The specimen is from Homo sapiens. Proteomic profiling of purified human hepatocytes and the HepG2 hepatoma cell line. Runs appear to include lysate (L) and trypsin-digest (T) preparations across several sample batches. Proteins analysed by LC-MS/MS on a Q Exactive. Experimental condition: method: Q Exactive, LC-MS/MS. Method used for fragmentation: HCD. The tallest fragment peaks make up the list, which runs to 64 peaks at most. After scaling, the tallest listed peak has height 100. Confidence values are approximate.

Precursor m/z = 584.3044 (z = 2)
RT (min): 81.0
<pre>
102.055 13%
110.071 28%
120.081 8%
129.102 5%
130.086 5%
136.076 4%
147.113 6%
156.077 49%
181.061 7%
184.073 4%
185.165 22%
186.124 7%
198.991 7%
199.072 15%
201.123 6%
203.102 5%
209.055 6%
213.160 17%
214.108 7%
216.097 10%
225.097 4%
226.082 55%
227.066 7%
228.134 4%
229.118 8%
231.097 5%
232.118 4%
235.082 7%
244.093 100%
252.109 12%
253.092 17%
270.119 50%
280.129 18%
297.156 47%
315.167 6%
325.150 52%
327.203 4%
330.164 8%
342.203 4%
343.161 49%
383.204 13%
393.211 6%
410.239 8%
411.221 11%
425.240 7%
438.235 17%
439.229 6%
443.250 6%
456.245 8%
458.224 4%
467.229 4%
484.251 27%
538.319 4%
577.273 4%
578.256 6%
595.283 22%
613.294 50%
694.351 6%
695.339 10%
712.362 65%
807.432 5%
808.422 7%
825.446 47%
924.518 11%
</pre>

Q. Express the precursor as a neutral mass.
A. Neutral mass = 2 × (m/z − 1.00728) = 1166.594 Da.

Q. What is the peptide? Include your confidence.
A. ENVLVETLNH
Chance of being right: 99%

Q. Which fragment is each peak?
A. 156.077 [y1], 270.119 [y2], 383.204 [y3], 484.251 [y4], 613.294 [y5], 712.362 [y6], 825.446 [y7], 924.518 [y8], 244.093 [b2], 343.161 [b3], 456.245 [b4], 252.109 [y2-H2O], 253.092 [y2-NH3], 467.229 [y4-NH3], 595.283 [y5-H2O], 694.351 [y6-H2O], 695.339 [y6-NH3], 807.432 [y7-H2O], 808.422 [y7-NH3], 226.082 [b2-H2O], 227.066 [b2-NH3], 325.150 [b3-H2O], 438.235 [b4-H2O], 102.055 [a1], 216.097 [a2], 315.167 [a3], 185.165 [internal VL-CO], 201.123 [internal VE-CO], 203.102 [internal ET-CO], 213.160 [internal VL], 228.134 [internal LN], 229.118 [internal VE], 231.097 [internal ET], 327.203 [internal NVL], 330.164 [internal VET], 342.203 [internal LVE], 443.250 [internal LVET], 458.224 [internal ETLN], 110.071 [immonium H]

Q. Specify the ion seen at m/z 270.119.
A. Ion: y2. m/z: 270.119. Corresponds to the last 2 residues (NH), charge 1+.